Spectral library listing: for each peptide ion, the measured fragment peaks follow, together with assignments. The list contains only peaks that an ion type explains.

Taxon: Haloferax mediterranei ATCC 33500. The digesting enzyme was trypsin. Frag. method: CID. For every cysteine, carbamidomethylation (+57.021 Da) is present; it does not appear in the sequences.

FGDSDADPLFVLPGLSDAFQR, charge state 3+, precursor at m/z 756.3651
70.0638 27 Imm-P
72.0807 57 Imm-V
86.0959 100 Imm-L/I
120.0800 46 Imm-F
155.0807 12 internal PG
175.1212 8 y1
247.1425 5 internal FV
303.1808 9 y2
470.2213 7 internal PGLSD
486.7421 5 y9-H2O^2+
495.7505 47 y9^2+
521.2812 10 y4
690.2296 3 b7-H2O
708.2425 7 b7
723.3398 17 y6
805.2958 3 b8
864.4716 4 y16-H2O^2+
893.4517 9 y8
918.3885 10 b9
972.4843 5 y9-H2O
990.4912 53 y9
1065.4448 26 b10
1103.5920 5 y10
1164.5037 12 b11
1277.5906 8 b12
Est. probability: 0.99

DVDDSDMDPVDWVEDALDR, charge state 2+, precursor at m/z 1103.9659
175.1206 37 y1
187.1071 35 a2
215.1012 32 b2
290.1450 39 y2
312.1511 41 internal DPV
318.0928 27 internal DDS
330.1275 40 b3
403.2245 30 y3
433.1186 17 internal DDSD
445.1513 19 b4
474.2658 41 y4
532.1852 17 b5
589.2921 42 y5
629.2043 20 b6-H2O
647.2161 52 b6
657.8203 15 y11^2+
718.3314 35 y6
760.2479 22 b7-H2O
778.2478 77 b7
817.3997 57 y7
875.2681 29 b8-H2O
881.8797 13 y15^2+
893.2761 53 b8
939.3919 18 y16^2+
1089.3916 20 b10
1118.5126 60 y9
1314.6294 100 y11
1390.5162 16 b12
1429.6516 53 y12
Est. probability: 0.99

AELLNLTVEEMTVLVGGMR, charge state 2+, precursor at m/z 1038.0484
86.0956 16 Imm-L/I
87.0547 14 Imm-N
173.0907 12 a2
201.0880 23 b2
228.1318 22 internal LN
296.1583 12 b3-H2O
314.1697 54 b3
363.1822 29 y3
420.1993 100 y4
427.2581 9 b4
519.2691 44 y5
524.2724 27 b5-NH3
541.3010 23 b5
632.3528 39 y6
654.3782 39 b6
731.4260 17 y7
755.4427 17 b7
832.4855 13 y8
836.4901 21 b8-H2O
963.5092 16 y9
1029.5366 16 parent-NH3^2+
1092.5450 20 y10
1221.5992 49 y11
1320.6819 19 y12
1344.6615 8 b12
1421.7014 43 y13
1534.7887 21 y14
1648.8292 10 y15
Est. probability: 0.99

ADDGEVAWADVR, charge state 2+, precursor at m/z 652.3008
72.0797 25 Imm-V
112.0859 22 Imm-R-NH3
187.0713 23 b2
274.1862 44 y2
302.0970 49 b3
341.1039 20 b4-H2O
389.2138 14 y3
417.1203 18 internal DDGE
460.2490 28 y4
470.1520 22 b5-H2O
488.1596 52 b5
569.2096 15 b6-H2O
587.2274 52 b6
629.2957 10 y5-NH3
643.2847 29 parent-H2O^2+
643.7778 11 parent-NH3^2+
646.3260 79 y5
658.2709 25 b7
717.3661 100 y6
816.4307 47 y7
844.3559 19 b8
1002.4991 24 y9
1117.5186 11 y10
Est. probability: 0.99